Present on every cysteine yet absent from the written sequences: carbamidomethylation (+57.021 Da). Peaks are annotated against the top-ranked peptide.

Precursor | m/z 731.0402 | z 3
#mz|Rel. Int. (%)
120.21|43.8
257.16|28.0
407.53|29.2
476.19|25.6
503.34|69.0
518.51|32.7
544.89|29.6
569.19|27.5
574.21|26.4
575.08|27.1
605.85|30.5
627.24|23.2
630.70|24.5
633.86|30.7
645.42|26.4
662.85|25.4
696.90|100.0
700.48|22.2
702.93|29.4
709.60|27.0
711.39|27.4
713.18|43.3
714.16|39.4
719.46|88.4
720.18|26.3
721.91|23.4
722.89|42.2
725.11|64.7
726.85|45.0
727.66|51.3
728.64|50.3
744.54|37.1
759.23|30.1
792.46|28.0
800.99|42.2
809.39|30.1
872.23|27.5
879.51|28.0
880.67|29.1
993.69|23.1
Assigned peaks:
503.34	y4
574.21	y5 +A
645.42	y6 +A
792.46	y7 +F
879.51	y8 +S
257.16	b3 +GAQ
407.53	b9²⁺
809.39	b17²⁺
627.24	y6-H2O
700.48	b8 or b15²⁺
725.11	prec-H2O³⁺
120.21	F immonium
Suggested sequence: GAQVTGADISADLLSFAAEQAR
Confidence in the match: fairly high, 90%
Elemental formula: C93H151N27O34 | Monoisotopic mass: 2190.0917 Da | Precursor mass error: +3.2 ppm | Share of listed intensity explained: 29% | Protein match: Class I SAM-dependent methyltransferase (KEC54_09560, A0A2N9AUF8) | Species: Methylorubrum extorquens | Measured neutral mass: 2190.099 Da

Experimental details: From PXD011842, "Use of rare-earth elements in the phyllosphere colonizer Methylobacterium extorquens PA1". Sample organism: Methylorubrum extorquens PA1. Experimental condition: strain: PA1; material: bacterial cells; setting: in planta (Arabidopsis thaliana phyllosphere). Cleaved with trypsin. MS2 spectra: HCD, acquired on Orbitrap Fusion. Fragment tolerance: 0.5 m/z.